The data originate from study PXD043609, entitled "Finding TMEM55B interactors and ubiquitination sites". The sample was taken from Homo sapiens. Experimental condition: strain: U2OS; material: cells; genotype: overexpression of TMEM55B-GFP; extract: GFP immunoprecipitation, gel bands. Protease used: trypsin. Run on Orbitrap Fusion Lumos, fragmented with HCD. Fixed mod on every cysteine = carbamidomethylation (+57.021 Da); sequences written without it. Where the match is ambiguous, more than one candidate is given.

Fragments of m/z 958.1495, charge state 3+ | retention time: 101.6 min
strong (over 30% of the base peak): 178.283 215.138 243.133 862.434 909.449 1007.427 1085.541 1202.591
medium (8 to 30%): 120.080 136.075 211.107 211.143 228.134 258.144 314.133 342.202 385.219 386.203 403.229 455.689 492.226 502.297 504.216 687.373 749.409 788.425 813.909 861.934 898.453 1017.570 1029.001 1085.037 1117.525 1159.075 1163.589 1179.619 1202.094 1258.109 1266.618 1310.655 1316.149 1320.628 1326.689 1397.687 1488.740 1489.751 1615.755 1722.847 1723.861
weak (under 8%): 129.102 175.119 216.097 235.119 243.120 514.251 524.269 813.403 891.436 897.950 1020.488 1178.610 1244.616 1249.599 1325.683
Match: LEVQSFLDFAPHYFNYITNAVQQK, very strong
Molecular formula: C135H194N32O38 | Calculated monoisotopic mass: 2871.4232 Da | Explained intensity: 40% | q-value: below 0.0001 | Protein match: 1-phosphatidylinositol 3-phosphate 5-kinase (PIKFYVE, Q9Y2I7) | Position in protein: 1882-1905 | Species: Homo sapiens | Order taken from the database: L1-E2, S5-F6, L7-A10, N15-I17, N19-A20, Q22-K24
Fragment ions: 403.229 [y3+ +QQK] | 502.297 [y4+ +V] | 687.373 [y6+ +NA] | 788.425 [y7+ +T] | 1178.610 [y10+ +NYI] | 1325.683 [y11+ +F] | 1488.740 [y12+ +Y] | 813.403 [y13++ +H] | 1722.847 [y14+ +P] | 861.934 [y14++] | 1085.037 [y18++] | 1202.094 [y20++ +SF] | 243.133 [b2+ +LE] | 342.202 [b3+ +V] | 129.102 [y1-H2O+] | 258.144 [y2-NH3+] | 385.219 [y3-H2O+] | 386.203 [y3-NH3+] | 524.269 [y9-NH3++] | 215.138 [a2+] | 120.080 [F immonium] | 136.075 [Y immonium] | 813.909 [y13++ isotope] | 1085.541 [y18++ isotope] | 1179.619 [y10+ isotope] | 1489.751 [y12+ isotope]